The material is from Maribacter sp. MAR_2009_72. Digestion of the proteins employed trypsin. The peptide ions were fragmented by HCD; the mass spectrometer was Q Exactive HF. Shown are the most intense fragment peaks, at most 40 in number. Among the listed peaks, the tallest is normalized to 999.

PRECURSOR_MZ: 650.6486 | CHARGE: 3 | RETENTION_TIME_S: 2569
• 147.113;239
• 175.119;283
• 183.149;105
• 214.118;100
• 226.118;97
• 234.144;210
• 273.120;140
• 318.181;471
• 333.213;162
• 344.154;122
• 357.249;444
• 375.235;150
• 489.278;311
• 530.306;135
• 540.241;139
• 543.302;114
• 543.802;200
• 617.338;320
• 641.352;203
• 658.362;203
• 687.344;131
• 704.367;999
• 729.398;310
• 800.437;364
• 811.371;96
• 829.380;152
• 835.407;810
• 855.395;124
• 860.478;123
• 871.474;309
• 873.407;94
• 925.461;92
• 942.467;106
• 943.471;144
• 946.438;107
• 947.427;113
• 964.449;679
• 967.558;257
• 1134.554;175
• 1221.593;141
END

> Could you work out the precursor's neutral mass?
The calculation (m/z − 1.00728) × 3 returns 1948.924 Da.

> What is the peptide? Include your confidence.
ASNAGGVATSGLEMSQNSLR
Confidence: very strong, 99%

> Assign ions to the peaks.
704.367 -> y6 | 835.407 -> y7 | 964.449 -> y8 | 617.338 -> y5 | 489.278 -> y4 | 175.119 -> y1 | 1134.554 -> y10 | 375.235 -> y3 | 1221.593 -> y11 | 273.120 -> b3 | 540.241 -> b7-NH3 | 687.344 -> y6-NH3 | 855.395 -> b11-H2O | 344.154 -> b4 | 947.427 -> y8-NH3 | 946.438 -> y8-H2O | 214.118 -> internal-GGV | 873.407 -> b11
Apparently also in the isolation window: KIAVIGSGPSGLAAAQQLNR, 3+, precursor 651.04. Ions: 530.306 -> y4 | 658.362 -> y5 | 729.398 -> y6 | 800.437 -> y7 | 871.474 -> y8 | 967.558 -> b11